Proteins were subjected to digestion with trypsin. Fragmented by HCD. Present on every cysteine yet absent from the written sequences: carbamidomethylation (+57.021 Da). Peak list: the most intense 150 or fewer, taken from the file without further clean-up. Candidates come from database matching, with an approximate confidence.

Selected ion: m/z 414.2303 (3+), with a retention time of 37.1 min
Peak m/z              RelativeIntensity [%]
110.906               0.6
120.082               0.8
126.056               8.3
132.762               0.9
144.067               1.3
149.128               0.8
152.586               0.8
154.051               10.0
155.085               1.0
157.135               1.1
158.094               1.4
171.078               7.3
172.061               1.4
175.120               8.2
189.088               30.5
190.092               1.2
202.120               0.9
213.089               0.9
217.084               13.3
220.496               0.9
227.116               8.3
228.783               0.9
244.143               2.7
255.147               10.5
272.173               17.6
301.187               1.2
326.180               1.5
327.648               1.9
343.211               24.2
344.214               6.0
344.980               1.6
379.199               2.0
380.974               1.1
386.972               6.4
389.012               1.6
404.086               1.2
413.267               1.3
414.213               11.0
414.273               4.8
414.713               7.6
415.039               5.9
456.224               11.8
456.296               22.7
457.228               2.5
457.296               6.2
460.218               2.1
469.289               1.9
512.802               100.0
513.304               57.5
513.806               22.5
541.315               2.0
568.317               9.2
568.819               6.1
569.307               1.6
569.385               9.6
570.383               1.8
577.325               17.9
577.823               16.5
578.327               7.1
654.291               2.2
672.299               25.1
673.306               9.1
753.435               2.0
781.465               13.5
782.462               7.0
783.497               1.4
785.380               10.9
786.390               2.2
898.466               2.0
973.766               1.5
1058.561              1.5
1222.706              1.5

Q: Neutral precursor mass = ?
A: 1239.669 Da, which is the difference m/z − 1.00728 multiplied by 3.

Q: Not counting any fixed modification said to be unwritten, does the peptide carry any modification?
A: No modification to report.

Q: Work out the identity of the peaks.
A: y1 +R 175.120, y2 +P 272.173, y3 +A 343.211, y4 +L 456.296, y5 +I 569.385, y7 +PD 781.465, y8^2 +R 469.289, y9^2 +S 512.802, y10^2 +E 577.325, b2 +SE 217.084, b4 +SR 460.218, b6 +PD 672.299, b7 +I 785.380, b8 +L 898.466, y1-NH3 158.094, y2-NH3 255.147, y3-NH3 326.180, y10-H2O^2 568.317, b6-H2O 654.291, b6-H2O^2 327.648, a2 189.088, int(PD) 213.089, int(SR) 244.143, int(SRPD) 456.224, a2 iso1 190.092, y3 iso1 344.214, int(SRPD) iso1 457.228, y4 iso1 457.296, y9^2 iso1 513.304, y9^2 iso2 513.806, y10-H2O^2 iso1 568.819, y5 iso1 570.383, y10^2 iso1 577.823, y10^2 iso2 578.327, b6 iso1 673.306, y7 iso1 782.462, b7 iso1 786.390

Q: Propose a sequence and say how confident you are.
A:
- SESRPDILAPR [confident]

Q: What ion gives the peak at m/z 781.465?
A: For m/z 781.465, the assignment is y7: the last 7 residues (PDILAPR), charge 1+.

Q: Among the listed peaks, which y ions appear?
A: y1, y2, y3, y4, y5, y7, y8, y9 and y10.

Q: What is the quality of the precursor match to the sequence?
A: theoretical_mz=414.2263; error=+9.6 ppm.

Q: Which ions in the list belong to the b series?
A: b2, b4, b6, b7 and b8.